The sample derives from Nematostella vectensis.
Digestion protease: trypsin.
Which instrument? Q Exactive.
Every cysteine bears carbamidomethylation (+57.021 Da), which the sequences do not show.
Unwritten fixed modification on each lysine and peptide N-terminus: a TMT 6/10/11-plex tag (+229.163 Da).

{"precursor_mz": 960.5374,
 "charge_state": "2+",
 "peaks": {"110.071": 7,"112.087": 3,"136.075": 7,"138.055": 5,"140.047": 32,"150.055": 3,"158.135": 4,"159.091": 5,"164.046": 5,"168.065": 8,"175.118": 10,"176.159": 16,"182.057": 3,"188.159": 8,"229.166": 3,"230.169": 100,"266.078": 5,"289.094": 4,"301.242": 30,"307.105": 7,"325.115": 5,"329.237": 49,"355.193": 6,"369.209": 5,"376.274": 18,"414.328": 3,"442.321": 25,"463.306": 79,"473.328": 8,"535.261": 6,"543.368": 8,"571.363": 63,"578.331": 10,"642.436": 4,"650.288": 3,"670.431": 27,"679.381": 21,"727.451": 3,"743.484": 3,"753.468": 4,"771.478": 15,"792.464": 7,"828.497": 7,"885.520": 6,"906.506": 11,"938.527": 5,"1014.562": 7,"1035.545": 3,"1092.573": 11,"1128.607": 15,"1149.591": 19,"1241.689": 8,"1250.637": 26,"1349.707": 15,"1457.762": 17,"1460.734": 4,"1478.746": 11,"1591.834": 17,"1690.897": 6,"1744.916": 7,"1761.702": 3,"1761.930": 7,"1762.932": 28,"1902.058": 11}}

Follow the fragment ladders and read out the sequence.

Neutral mass 1919.060 Da (precursor m/z 960.5374, 2+).

y ions: C-terminus first, starting mass water plus a proton (19.018):
y1 376.274: +357.256 = K(+229.16)
y2 463.306: +87.032 = S
y3 578.331: +115.025 = D
y4 679.381: +101.050 = T
y5 792.464: +113.083 = L/I
y6 906.506: +114.042 = N
y7 1035.545: +129.039 = E
y8 1092.573: +57.028 = G
y9 1149.591: +57.018 = G
y10 1250.637: +101.046 = T
y11 1349.707: +99.070 = V
y12 1478.746: +129.039 = E
y13 1591.834: +113.088 = L/I
Going from the last y ion to the whole peptide (MH+): 328.23 = V with the terminal +229.16

From the N-terminus, the b series, with one proton (1.007) as its origin:
b1 329.237: +328.230 = V with the terminal +229.16
b2 442.321: +113.084 = L/I
b3 571.363: +129.042 = E
b4 670.431: +99.068 = V
b5 771.478: +101.047 = T
b6 828.497: +57.019 = G
b7 885.520: +57.023 = G
b8 1014.562: +129.042 = E
b9 1128.607: +114.045 = N
b10 1241.689: +113.082 = L/I
b12 1457.762: +216.073 = possibly D + T, or E + S (order not shown)
MH+ less water exceeds the last b ion by 444.29, corresponding to possibly K(+229.16) + S (order not shown)

The spectrum matches VLEVTGGENITDSK, whose calculated mass is 1919.062 Da. The mass differences alone cannot distinguish L from I.

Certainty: 99%
Assignments:
m/z 230.169: intact tag
m/z 463.306: y2
m/z 571.363: b3
m/z 329.237: b1
m/z 301.242: a1
m/z 670.431: b4
m/z 1250.637: y10
m/z 442.321: b2
m/z 679.381: y4
m/z 1149.591: y9
m/z 376.274: y1
m/z 1591.834: y13
m/z 1457.762: b12
m/z 1349.707: y11
m/z 771.478: b5
m/z 1128.607: b9
m/z 906.506: y6
m/z 1478.746: y12
m/z 1092.573: y8
m/z 578.331: y3
m/z 543.368: a3
m/z 1241.689: b10
m/z 1014.562: b8
m/z 828.497: b6
m/z 792.464: y5
m/z 885.520: b7
m/z 753.468: b5-H2O
m/z 642.436: a4
m/z 1460.734: y12-H2O
m/z 743.484: a5
m/z 414.328: a2
m/z 1035.545: y7